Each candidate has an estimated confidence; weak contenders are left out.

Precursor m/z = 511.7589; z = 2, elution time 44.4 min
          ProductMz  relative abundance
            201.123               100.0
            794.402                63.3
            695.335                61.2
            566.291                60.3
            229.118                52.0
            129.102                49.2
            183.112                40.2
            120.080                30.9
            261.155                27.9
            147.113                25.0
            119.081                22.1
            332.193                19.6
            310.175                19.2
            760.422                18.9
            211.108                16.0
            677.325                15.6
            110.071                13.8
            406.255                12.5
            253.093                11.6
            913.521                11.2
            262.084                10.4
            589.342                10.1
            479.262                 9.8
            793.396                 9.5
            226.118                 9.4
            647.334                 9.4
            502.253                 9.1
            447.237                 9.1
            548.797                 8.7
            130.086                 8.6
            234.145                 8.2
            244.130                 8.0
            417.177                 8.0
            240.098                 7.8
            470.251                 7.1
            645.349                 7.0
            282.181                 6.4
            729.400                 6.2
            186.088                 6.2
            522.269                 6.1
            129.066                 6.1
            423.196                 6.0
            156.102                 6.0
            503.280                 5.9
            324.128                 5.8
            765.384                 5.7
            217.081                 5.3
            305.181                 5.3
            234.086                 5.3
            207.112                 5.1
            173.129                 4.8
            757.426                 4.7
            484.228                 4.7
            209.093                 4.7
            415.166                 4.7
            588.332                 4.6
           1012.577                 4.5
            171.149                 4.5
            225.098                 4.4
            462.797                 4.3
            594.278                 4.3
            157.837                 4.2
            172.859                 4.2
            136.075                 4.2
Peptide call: EVVESFANK
Confidence: very high
Elemental formula: C45H71N11O16
Theoretical neutral mass: 1021.5080 Da
Precursor error: -4.7 ppm
Peak labels:
mz,ion
120.080,Imm-F
129.102,y1-H2O
130.086,y1-NH3
147.113,y1
186.088,int AN
201.123,a2
211.108,b2-H2O
217.081,int ES
229.118,b2
244.130,y2-NH3
261.155,y2
310.175,b3-H2O
332.193,y3
447.237,y8++
479.262,y4
566.291,y5
677.325,y6-H2O
695.335,y6
794.402,y7
Likely also present: DHAVVVGVYRPPPK (3+), giving b2 253.093, b3 324.128, b4 423.196, b5 522.269, y8 913.521

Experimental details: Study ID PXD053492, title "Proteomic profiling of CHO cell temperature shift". Material from Cricetulus griseus was analysed. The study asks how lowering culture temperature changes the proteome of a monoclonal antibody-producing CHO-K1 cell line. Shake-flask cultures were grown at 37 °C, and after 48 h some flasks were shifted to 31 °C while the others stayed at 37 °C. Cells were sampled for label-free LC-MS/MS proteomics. Sample details: strain: CHO-K1 (monoclonal antibody producing); material: cells; medium: SFM-II; treatment: temperature shift to 31 °C. Protease for the digest: trypsin. The mass spectrometer used was Orbitrap Eclipse, with HCD as the fragmentation method.